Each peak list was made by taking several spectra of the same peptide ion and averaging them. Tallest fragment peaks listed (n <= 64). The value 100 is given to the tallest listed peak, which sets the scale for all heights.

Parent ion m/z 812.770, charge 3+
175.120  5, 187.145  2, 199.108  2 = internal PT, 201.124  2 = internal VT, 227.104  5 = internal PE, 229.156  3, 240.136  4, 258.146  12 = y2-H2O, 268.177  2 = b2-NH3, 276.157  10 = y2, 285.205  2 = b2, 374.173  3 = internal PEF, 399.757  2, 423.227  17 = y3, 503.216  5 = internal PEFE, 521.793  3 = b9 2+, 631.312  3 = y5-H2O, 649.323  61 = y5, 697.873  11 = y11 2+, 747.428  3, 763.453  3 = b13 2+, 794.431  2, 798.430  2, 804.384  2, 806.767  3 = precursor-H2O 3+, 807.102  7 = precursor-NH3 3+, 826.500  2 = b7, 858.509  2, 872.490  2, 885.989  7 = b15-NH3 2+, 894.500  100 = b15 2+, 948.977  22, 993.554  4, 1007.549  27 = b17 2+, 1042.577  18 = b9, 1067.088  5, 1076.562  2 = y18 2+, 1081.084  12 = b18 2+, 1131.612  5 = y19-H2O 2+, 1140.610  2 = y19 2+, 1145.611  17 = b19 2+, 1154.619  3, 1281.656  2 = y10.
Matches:
1) RKPTMLVTDLTLRFDPEFEK - 99%
Mods: none
Protein match: Catalase-peroxidase (katG, P13029)
Taxon: Escherichia coli
Stretches of unproven order: P3-V7, T8-D9, T11-R13, F14-D15, P16-E17

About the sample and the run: Sample origin: Escherichia coli. How were the ions fragmented? By HCD.